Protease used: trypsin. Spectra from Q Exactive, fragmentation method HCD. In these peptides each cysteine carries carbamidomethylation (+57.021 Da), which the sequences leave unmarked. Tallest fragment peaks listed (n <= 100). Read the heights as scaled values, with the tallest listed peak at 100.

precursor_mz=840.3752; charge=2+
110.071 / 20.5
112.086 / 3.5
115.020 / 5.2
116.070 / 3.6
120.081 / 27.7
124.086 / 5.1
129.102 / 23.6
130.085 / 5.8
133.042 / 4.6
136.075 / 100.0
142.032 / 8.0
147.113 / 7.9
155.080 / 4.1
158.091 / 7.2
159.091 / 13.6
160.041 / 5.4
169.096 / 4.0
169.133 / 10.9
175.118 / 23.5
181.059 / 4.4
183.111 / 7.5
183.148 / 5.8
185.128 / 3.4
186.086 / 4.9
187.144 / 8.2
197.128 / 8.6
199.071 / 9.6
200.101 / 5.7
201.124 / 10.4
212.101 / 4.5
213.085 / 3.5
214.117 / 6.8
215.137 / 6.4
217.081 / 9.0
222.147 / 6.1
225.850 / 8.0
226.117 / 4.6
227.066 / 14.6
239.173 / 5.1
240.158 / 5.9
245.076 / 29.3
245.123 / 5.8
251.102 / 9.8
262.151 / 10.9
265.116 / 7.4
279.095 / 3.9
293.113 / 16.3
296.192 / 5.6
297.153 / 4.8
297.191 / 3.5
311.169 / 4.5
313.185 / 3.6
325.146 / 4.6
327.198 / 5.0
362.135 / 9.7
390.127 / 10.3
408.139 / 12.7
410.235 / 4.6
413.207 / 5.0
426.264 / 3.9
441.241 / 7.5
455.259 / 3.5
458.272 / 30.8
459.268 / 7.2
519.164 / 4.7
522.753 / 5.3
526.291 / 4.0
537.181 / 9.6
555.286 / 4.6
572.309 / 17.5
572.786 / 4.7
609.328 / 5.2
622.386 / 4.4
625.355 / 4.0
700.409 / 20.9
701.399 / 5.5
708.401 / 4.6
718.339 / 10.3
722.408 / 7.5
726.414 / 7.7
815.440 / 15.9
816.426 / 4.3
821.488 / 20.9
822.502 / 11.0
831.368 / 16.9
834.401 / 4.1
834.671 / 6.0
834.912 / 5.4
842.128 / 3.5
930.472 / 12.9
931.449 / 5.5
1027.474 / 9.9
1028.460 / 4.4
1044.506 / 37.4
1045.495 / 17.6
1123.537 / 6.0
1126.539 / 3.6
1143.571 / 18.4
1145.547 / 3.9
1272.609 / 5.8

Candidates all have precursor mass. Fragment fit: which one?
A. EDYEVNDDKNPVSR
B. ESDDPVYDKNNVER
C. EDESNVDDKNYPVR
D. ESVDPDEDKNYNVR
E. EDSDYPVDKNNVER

Pick A, EDYEVNDDKNPVSR. b and y ions with a match: 15 for A, 2 for B, 3 for C, 2 for D and 3 for E.

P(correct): 99%
Annotation: immonium R-NH3 (112.086), immonium Y (136.075), y1-NH3 (158.091), int PV-CO (169.133), y1 (175.118), int PV (197.128), int NP (212.101), int VN (214.117), a2 (217.081), b2-H2O (227.066), b2 (245.076), y2-NH3 (245.123), int DY-CO (251.102), y2 (262.151), int YE-CO (265.116), int DY (279.095), int YE (293.113), int NPV (311.169), b3-H2O (390.127), b3 (408.139), y4-NH3 (441.241), y4 (458.272), b4-H2O (519.164), y9 2+ (522.753), b4 (537.181), y5-NH3 (555.286), y5 (572.309), y6 (700.409), y12 2+ (718.339), y7 (815.440), p-H2O 2+ (831.368), y8 (930.472), y9-NH3 (1027.474), y9 (1044.506), y10-NH3 (1126.539), y10 (1143.571), y11 (1272.609)